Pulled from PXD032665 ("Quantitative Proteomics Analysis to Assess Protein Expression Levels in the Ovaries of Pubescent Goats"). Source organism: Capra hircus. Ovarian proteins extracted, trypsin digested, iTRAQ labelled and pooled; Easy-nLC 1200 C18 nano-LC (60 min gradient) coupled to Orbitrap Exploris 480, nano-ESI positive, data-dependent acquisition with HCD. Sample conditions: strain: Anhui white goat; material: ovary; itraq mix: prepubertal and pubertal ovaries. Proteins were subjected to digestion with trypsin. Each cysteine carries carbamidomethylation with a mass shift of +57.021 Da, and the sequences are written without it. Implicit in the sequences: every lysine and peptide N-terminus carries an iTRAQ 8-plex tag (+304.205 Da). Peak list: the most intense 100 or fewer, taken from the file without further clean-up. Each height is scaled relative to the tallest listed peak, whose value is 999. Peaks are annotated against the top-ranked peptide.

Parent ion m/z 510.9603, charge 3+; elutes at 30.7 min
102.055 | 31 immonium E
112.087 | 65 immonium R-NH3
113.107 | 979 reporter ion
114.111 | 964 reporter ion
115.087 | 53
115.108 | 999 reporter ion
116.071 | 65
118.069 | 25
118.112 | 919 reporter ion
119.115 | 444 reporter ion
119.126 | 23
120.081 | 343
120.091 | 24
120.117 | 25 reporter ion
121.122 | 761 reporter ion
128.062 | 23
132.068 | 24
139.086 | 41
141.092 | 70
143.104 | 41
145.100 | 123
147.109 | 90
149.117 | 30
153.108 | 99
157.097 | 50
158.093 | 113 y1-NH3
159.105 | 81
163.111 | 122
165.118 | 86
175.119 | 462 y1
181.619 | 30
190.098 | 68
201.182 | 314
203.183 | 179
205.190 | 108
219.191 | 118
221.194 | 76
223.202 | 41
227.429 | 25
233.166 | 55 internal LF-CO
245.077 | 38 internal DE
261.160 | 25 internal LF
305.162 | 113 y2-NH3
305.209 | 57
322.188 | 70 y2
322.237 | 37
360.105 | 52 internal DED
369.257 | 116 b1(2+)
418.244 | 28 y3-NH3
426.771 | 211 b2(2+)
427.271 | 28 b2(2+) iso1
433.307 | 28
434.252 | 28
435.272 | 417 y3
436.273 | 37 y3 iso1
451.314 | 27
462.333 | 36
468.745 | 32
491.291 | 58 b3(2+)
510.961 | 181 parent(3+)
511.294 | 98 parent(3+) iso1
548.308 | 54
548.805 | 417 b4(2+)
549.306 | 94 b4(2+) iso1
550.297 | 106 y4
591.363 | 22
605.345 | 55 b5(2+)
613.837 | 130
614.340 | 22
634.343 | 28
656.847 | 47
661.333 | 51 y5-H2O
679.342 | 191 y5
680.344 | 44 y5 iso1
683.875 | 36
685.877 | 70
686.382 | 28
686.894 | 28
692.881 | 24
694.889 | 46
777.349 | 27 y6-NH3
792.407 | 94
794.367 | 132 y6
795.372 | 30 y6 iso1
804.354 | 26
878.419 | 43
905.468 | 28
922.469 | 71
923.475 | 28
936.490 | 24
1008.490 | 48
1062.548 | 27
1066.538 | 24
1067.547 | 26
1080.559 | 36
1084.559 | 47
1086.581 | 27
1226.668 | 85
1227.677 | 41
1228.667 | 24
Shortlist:
#1 KDEDLFR (prob. 99%)
Chemical formula: C54[13C]14H111N17[15N]2O20
Mass error: -4.7 ppm
Backbone bonds with an ion: 6 of 6
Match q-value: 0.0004
Neutral mass: 1529.859 Da
Stretches of unproven order: none